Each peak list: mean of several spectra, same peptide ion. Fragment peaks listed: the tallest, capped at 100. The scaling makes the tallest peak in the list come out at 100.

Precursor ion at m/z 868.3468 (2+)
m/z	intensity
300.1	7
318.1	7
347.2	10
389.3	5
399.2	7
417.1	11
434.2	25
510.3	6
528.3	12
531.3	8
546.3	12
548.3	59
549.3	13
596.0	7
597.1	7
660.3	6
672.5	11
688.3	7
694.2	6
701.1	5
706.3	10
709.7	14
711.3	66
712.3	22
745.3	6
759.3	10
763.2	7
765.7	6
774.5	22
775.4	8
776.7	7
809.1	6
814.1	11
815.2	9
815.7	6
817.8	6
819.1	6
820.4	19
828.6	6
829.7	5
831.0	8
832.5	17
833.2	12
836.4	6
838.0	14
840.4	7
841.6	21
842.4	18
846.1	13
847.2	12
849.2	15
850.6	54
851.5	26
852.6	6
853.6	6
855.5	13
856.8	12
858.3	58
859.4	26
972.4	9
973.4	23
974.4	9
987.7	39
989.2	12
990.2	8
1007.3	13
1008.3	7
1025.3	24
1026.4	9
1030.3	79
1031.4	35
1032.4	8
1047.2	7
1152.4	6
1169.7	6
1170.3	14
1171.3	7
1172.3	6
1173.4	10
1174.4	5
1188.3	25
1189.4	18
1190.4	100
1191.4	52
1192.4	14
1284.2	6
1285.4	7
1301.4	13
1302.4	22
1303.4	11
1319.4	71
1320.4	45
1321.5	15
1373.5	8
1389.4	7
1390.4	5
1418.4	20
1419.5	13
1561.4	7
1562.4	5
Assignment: TSEVEC[Carbamidomethyl]GDFYNSGDR (prob. 99%)
Theoretical neutral mass: 1734.6791 Da | Backbone bonds with an ion: 13 of 14 | Residues whose order the peaks leave open: G13-D14
Fragment matches: b3-H2O+ at 300.1; b3+ at 318.1; y3+ at 347.2; a4+ at 389.3; b4-H2O+ at 399.2; b4+ at 417.1; y4+ at 434.2; b5-H2O+ at 528.3; b5+ at 546.3; y5+ at 548.3; y5+ 13C at 549.3; y11++ at 660.3; b6-H2O+ at 688.3; y6-NH3+ at 694.2; b6+ at 706.3; y12++ at 709.7; y6+ at 711.3; y6+ 13C at 712.3; b7-H2O+ at 745.3; b7+ at 763.2; y13++ at 774.5; y14++ at 817.8; y7-H2O+ at 840.4; y7+ at 858.3; y8+ at 973.4; y8+ 13C at 974.4; b9-H2O+ at 1007.3; b9-H2O+ 13C at 1008.3; b9+ at 1025.3; b9+ 13C at 1026.4; y9+ at 1030.3; y9+ 13C at 1031.4; b10-H2O+ at 1170.3; b10-H2O+ 13C at 1171.3; y10-NH3+ at 1173.4; y10-NH3+ 13C at 1174.4; b10+ at 1188.3; b10+ 13C at 1189.4; y10+ at 1190.4; y10+ 13C at 1191.4; b11-NH3+ at 1285.4; y11-H2O+ at 1301.4; b11+ at 1302.4; b11+ 13C at 1303.4; y11+ at 1319.4; y11+ 13C at 1320.4; b12+ at 1389.4; b12+ 13C at 1390.4; y12+ at 1418.4; y12+ 13C at 1419.5; b14+ at 1561.4; b14+ 13C at 1562.4

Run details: Sample from Rattus norvegicus. The data were collected using CID fragmentation. Fragment tolerance: 0.5 m/z.